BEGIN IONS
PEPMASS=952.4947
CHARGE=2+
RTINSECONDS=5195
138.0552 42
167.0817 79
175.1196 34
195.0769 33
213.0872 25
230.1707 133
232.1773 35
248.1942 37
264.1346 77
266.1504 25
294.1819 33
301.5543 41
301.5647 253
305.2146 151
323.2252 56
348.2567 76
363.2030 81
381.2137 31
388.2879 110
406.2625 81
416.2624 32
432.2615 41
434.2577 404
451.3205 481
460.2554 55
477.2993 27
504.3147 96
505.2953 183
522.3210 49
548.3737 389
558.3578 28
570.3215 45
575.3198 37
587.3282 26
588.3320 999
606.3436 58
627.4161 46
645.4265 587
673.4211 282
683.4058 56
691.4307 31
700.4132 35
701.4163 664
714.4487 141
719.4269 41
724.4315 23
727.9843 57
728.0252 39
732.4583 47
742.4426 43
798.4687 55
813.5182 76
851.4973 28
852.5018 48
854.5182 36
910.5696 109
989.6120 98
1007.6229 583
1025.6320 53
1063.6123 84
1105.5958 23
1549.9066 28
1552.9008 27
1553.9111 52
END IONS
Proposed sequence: [+304.2071]-EAT[+79.9663]LPPVS[+79.9663]PPK[+304.2071]
Certainty: 0.99
Modifications: a TMTpro tag on the N-terminus, phosphorylation on T3, phosphorylation on S8 and a TMTpro tag on K11
Mass error: -0.3 ppm
Bonds covered: 6 of 10
Precursor neutral mass: 1902.975 Da
Order not fixed by the main ion series: T3-L4, P5-S8
Annotation: int PPV at 294.1819; intact tag at 305.2146; a1 at 406.2625; b1 at 434.2577; y1 at 451.3205; a2 at 477.2993; y7-98(2+) at 504.3147; b2 at 505.2953; y2 at 548.3737; b3-98 at 588.3320; y3-18 at 627.4161; y3 at 645.4265; b4-98 at 701.4163; y4-98 at 714.4487; b5-98 at 798.4687; y5-98 at 813.5182; y6-98 at 910.5696; y7-98 at 1007.6229; y7 at 1105.5958

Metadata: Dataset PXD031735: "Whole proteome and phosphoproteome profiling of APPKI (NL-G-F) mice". The specimen is from Mus musculus. Experimental condition: material: brain. Protease used: trypsin. The instrument was Q Exactive HF, and the fragmentation method was HCD.